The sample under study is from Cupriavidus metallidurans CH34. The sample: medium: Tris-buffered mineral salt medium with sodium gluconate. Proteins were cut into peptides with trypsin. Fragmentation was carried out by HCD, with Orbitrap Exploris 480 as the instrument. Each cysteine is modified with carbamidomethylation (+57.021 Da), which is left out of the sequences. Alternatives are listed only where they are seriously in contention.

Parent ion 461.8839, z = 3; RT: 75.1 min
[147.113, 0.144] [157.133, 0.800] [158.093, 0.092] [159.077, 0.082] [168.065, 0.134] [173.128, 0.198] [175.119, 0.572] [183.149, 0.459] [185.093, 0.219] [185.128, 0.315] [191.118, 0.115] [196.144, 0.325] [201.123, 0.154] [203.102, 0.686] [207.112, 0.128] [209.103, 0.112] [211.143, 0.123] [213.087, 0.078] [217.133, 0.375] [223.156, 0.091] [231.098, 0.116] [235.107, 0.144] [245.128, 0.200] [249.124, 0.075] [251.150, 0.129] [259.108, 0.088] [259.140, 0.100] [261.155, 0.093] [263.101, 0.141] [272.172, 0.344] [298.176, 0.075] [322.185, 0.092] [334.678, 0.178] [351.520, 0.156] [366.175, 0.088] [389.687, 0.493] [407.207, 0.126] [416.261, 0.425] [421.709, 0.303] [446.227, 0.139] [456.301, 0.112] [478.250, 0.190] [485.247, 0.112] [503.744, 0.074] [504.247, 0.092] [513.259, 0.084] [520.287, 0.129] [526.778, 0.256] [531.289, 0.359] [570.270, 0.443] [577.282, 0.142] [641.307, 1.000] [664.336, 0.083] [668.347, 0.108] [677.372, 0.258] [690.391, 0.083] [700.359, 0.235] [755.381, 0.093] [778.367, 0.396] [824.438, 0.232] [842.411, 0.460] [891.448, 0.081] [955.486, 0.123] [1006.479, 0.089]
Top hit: TEFDLHAYMTR 99%
PTMs: none | Elemental formula: C61H90N16O19S | Calculated mass: 1382.6289 Da | Share of listed intensity explained: 36% | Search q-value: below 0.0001 | From protein: Gamma-glutamyl phosphate reductase (proA, Q1LJ33) | Residues whose order the peaks leave open: T1-E2, M9-T10
Fragment assignments: y1 (175.12); y3 (407.21); y4 (570.27); y5 (641.31); y6 (778.37); y6++ (389.69); y7 (891.45); y7++ (446.23); y8 (1006.48); y8++ (503.74); y9++ (577.28); b2 (231.10); y1-NH3 (158.09); y2-NH3 (259.14); b2-H2O (213.09); a2 (203.10); int LHA (322.19); int DLH (366.18); int LHAY (485.25); y8++ M+1 (504.25)